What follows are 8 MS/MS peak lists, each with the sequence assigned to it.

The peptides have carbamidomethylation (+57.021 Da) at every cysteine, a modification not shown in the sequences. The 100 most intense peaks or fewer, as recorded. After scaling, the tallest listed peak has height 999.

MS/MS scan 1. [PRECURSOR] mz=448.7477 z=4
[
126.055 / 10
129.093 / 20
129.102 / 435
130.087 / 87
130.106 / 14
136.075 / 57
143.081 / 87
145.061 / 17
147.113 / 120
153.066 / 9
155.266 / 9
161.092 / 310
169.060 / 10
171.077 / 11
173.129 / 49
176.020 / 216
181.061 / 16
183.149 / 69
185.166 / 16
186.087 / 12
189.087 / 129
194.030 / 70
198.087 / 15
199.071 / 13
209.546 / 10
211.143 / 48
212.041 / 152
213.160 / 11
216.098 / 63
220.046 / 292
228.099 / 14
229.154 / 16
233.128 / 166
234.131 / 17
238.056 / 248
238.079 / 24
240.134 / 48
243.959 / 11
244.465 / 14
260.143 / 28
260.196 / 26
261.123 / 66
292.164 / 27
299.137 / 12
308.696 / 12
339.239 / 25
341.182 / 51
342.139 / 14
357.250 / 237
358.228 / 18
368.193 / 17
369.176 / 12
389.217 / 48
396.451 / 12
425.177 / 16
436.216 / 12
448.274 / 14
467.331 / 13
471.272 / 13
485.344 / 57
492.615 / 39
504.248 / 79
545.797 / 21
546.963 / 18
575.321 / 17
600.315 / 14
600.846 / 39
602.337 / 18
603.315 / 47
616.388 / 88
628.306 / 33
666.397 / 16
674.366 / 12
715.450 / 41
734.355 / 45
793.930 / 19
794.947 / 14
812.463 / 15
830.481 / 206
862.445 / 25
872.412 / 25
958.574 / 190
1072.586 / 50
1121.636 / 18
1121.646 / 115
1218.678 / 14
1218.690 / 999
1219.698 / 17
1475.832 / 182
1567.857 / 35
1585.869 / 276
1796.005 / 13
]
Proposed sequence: TSQGSLPYKDVMKPLK (prob. 0.99)
Order taken from the database: T1-S2, G4-S5
Peak identities:
129.102 → y1-18
130.087 → y1-17
130.106 → y1-18 13C
136.075 → imm. Y
145.061 → int. GS
147.113 → y1
161.092 → a2
171.077 → b2-18
183.149 → int. LP-28
186.087 → int. QG
189.087 → b2
198.087 → int. SQ-18
211.143 → int. LP
216.098 → int. SQ
233.128 → int. PY-28
234.131 → int. PY-28 13C
260.143 → int. MK
260.196 → y2
261.123 → int. PY
292.164 → int. YK
299.137 → b3-18
308.696 → y5^2
339.239 → y3-18
357.250 → y3
358.228 → y6^2
389.217 → int. PYK
467.331 → y4-18
471.272 → y8-17^2
485.344 → y4
492.615 → y13^3
504.248 → int. PYKD
600.846 → y10-18^2
603.315 → int. PYKDV
616.388 → y5
666.397 → y11^2
715.450 → y6
734.355 → int. PYKDVM
793.930 → y14-17^2
812.463 → y7-18
830.481 → y7
958.574 → y8
1121.636 → y9
1218.690 → y10
1219.698 → y10 13C
1475.832 → y13
1585.869 → y14-18

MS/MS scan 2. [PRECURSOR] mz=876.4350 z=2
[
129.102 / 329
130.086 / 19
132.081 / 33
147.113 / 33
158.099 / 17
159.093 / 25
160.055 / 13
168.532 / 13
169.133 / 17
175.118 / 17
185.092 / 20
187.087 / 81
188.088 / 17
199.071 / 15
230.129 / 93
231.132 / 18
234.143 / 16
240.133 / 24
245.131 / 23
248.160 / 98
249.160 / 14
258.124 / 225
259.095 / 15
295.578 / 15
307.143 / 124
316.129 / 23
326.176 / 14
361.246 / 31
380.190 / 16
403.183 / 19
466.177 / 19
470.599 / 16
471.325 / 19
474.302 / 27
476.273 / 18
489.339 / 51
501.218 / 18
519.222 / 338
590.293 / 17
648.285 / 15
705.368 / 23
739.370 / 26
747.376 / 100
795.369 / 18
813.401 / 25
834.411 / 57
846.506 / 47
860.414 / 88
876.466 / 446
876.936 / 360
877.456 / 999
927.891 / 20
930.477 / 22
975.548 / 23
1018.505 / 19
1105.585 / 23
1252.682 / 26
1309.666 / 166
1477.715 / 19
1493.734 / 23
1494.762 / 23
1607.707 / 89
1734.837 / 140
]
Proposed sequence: AWENFEENKDKLTK (prob. 0.99)
Protein match: Uncharacterized protein (NEMVEDRAFT_v1g248130, A7SYQ0)
Location: 115-128
Order taken from the database: A1-W2, E3-N4, N8-D10
Peak identities:
129.102 → y1-18
130.086 → y1-17
147.113 → y1
159.093 → imm. W
230.129 → a2
231.132 → a2 13C
248.160 → y2
258.124 → b2
361.246 → y3
471.325 → y4-18
489.339 → y4
501.218 → b4
648.285 → b5
739.370 → y12-17^2
846.506 → y7
975.548 → y8
1477.715 → y12-17
1494.762 → y12

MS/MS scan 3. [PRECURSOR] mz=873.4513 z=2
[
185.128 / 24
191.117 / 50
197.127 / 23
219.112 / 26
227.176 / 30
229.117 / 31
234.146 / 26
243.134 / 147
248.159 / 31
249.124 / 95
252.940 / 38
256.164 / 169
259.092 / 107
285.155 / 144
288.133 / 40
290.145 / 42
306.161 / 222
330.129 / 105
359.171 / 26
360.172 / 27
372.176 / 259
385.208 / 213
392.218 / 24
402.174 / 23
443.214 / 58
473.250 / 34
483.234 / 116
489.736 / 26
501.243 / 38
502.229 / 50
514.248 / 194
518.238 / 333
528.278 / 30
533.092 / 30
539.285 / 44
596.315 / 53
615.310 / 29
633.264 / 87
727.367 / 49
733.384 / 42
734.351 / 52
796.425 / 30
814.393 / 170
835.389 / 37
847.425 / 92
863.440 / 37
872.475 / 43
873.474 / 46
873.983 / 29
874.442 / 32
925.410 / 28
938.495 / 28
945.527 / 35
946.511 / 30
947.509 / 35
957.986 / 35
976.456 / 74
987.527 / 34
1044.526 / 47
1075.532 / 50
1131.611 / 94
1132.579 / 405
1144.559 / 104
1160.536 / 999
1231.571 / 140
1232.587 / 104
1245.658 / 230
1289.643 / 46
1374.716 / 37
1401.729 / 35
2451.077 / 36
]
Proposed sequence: GTWGVIGEVLTEEDLK (prob. 0.99)
Protein match: Programmed cell death protein 4 (NEMVEDRAFT_v1g233387, A7SMV1)
Location: 93-108
Order taken from the database: G1-W3, T11-K16
Peak identities:
402.174 → b4
473.250 → a5
483.234 → b5-18
501.243 → b5
596.315 → b6-18
615.310 → y5-18
734.351 → y6
847.425 → y7
946.511 → y8
947.509 → y8 13C
1075.532 → y9
1132.579 → y10
1245.658 → y11
1401.729 → y13

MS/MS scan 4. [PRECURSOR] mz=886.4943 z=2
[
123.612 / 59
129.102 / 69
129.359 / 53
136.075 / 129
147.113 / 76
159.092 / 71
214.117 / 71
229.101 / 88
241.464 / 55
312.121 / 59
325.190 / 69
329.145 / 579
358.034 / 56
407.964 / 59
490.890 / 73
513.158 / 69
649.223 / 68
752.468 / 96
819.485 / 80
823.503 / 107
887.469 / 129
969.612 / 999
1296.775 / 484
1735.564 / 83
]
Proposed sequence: VNDFPMVPPLALFLAK (prob. 0.90)
Order taken from the database: V1-N2, P5-V7, P8-A15
Peak identities:
129.102 → y1-18
147.113 → y1
214.117 → b2
229.101 → int. PM
312.121 → b3-17
329.145 → b3
969.612 → y9
1296.775 → y12

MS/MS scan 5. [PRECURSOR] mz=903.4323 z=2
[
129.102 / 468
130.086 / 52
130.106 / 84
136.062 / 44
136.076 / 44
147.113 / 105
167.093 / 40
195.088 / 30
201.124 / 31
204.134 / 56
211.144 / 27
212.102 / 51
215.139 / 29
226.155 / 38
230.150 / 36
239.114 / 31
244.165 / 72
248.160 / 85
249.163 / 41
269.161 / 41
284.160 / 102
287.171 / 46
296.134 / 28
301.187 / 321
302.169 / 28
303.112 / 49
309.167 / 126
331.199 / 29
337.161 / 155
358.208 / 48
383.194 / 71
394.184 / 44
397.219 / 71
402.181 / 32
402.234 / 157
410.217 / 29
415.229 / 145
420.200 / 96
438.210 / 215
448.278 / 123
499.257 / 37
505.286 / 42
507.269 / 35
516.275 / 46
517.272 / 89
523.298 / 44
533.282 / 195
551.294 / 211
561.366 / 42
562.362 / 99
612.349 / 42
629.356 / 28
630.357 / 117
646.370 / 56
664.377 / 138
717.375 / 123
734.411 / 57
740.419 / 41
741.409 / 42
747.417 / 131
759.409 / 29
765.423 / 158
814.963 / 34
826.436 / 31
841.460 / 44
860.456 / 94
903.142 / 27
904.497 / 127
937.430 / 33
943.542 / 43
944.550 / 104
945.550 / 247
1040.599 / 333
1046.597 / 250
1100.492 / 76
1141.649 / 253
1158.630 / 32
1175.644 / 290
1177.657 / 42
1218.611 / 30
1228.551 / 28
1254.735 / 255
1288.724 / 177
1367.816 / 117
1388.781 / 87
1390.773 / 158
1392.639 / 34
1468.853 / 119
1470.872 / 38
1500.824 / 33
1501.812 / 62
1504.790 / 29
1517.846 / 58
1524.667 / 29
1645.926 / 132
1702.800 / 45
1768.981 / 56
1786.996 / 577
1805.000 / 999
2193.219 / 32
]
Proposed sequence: TSILYQYTDESFNPK (prob. 0.90)
Order taken from the database: T1-I3, L4-Y5, T8-F12
Peak identities:
129.102 → y1-18
130.086 → y1-17
130.106 → y1-18 13C
136.076 → imm. Y
147.113 → y1
226.155 → y2-18
244.165 → y2
284.160 → b3-18
302.169 → b3
358.208 → y3
937.430 → y8
1100.492 → y9
1228.551 → y10

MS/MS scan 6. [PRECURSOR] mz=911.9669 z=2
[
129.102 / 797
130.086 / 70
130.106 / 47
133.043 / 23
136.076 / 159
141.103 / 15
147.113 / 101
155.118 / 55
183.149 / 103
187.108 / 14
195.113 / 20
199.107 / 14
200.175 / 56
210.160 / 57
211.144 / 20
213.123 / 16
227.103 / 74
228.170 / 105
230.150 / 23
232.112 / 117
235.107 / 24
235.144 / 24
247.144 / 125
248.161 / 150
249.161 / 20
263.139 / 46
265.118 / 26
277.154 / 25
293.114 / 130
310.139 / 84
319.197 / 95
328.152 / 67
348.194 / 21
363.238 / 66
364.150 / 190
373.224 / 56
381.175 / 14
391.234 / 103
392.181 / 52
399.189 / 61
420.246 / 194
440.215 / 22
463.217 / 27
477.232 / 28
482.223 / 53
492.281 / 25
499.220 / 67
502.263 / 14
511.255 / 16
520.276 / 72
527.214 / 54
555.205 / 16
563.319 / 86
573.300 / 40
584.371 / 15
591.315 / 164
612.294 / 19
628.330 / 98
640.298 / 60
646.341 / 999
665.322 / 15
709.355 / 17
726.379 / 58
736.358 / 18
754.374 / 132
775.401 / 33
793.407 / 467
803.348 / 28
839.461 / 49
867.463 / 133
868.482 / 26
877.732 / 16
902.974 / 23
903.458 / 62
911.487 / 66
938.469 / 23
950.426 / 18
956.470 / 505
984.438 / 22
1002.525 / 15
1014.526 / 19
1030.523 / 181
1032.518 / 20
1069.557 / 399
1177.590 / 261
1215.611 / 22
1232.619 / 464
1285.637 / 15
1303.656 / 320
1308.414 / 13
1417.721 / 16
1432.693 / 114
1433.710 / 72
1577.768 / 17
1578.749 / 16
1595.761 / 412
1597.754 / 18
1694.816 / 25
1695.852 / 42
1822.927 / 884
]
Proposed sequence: KVYEAYLYFPETATK (prob. 0.99)
Protein match: Perilipin (NEMVEDRAFT_v1g237612, A7SZB9)
Location: 252-266
Order taken from the database: P10-E11
Peak identities:
129.102 → y1-18
130.086 → y1-17
130.106 → y1-18 13C
136.076 → imm. Y
147.113 → y1
199.107 → int. PE-28
200.175 → a2
210.160 → b2-18
211.144 → b2-17
227.103 → int. PE
228.170 → b2
230.150 → y2-18
235.107 → int. AY
235.144 → int. VY-28
248.161 → y2
249.161 → int. YL-28
263.139 → int. VY
265.118 → int. YE-28
277.154 → int. YL
293.114 → int. YE
310.139 → int. PET-18
319.197 → y3
328.152 → int. PET
348.194 → int. AYL
363.238 → a3
364.150 → int. YEA
373.224 → b3-18
391.234 → b3
392.181 → int. VYE
399.189 → int. PETA
420.246 → y4
440.215 → int. YLY
463.217 → int. VYEA
477.232 → int. EAYL
492.281 → a4
502.263 → b4-18
511.255 → int. AYLY
520.276 → b4
527.214 → int. YEAY
563.319 → a5
573.300 → b5-18
591.315 → b5
628.330 → y6-18
646.341 → y6
726.379 → a6
736.358 → b6-18
754.374 → b6
775.401 → y7-18
793.407 → y7
839.461 → a7
867.463 → b7
903.458 → prec-17^2
938.469 → y8-18
956.470 → y8
1002.525 → a8
1030.523 → b8
1069.557 → y9
1177.590 → b9
1232.619 → y10
1285.637 → y11-18
1303.656 → y11
1432.693 → y12
1578.749 → y13-17
1595.761 → y13
1694.816 → y14
1822.927 → prec

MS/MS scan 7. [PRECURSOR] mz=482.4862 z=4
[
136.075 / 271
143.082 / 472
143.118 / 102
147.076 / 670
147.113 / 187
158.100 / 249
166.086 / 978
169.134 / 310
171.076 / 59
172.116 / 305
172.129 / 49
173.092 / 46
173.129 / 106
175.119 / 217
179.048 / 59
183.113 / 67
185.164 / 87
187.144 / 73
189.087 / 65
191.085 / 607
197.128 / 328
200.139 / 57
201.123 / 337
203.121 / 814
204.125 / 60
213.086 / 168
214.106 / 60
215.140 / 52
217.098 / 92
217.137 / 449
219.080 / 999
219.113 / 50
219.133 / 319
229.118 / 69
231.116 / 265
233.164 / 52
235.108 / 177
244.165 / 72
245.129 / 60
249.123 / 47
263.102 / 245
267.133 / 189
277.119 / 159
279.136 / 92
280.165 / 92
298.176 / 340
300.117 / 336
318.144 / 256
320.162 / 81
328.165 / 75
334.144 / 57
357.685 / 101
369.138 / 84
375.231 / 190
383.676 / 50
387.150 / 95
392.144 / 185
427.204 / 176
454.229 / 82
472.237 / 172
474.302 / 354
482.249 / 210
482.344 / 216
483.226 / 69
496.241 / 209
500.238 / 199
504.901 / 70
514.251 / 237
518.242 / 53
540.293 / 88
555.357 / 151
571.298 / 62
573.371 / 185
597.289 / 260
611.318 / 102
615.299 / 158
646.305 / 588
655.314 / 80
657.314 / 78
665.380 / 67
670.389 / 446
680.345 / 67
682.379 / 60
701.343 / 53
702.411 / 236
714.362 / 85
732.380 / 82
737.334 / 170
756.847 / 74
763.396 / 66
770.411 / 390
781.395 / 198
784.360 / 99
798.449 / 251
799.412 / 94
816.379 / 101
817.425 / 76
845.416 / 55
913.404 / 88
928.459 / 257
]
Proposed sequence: MIGIKDENLEEDLHDR (prob. 0.90)
Protein match: GOLD domain-containing protein (NEMVEDRAFT_v1g237333, A7SKI6)
Location: 135-150
Order taken from the database: M1-I2, G3-I4, K5-L9, H14-D15
Peak identities:
175.119 → y1
214.106 → y3^2
217.137 → a2
219.113 → y5^3
245.129 → b2
328.165 → y5^2
383.676 → y6-18^2
427.204 → y3
504.901 → y12^3
540.293 → y4
655.314 → y5
756.847 → y12^2
784.360 → y6
913.404 → y7

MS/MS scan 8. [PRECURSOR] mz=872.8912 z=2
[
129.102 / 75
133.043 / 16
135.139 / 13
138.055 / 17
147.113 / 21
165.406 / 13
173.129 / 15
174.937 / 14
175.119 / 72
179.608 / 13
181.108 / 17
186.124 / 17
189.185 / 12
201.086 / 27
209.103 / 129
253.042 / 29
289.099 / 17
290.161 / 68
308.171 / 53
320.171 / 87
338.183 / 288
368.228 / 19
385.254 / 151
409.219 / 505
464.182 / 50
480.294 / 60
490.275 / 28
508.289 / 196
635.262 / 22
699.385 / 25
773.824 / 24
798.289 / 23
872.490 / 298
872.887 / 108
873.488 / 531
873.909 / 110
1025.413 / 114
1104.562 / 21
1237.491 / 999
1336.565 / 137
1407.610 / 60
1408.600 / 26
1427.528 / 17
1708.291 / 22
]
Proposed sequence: SLHAVPDLNSSECCR (prob. 0.90)
Protein match: Gasdermin pore forming domain-containing protein (NEMVEDRAFT_v1g248453, A7T146)
Location: 19-33
Order taken from the database: S1-H3, P6-D7, L8-N9, S10-C14
Peak identities:
133.043 → imm. C(cam)
173.129 → a2
175.119 → y1
181.108 → int. HA-28
209.103 → int. HA
308.171 → int. HAV
320.171 → b3-18
338.183 → b3
409.219 → b4
480.294 → a5
490.275 → b5-18
508.289 → b5
798.289 → y6
872.887 → prec^2
1025.413 → y8
1237.491 → y10
1336.565 → y11
1407.610 → y12

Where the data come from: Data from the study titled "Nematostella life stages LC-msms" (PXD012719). The sample is from Nematostella vectensis. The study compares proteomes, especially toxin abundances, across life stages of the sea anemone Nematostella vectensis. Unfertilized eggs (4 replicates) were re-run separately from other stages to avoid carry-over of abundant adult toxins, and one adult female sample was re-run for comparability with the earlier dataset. The protease here was trypsin. Spectrometer: Q Exactive. Peaks come from MaxQuant's processed lists, in which most multiply charged fragments are given as 1+.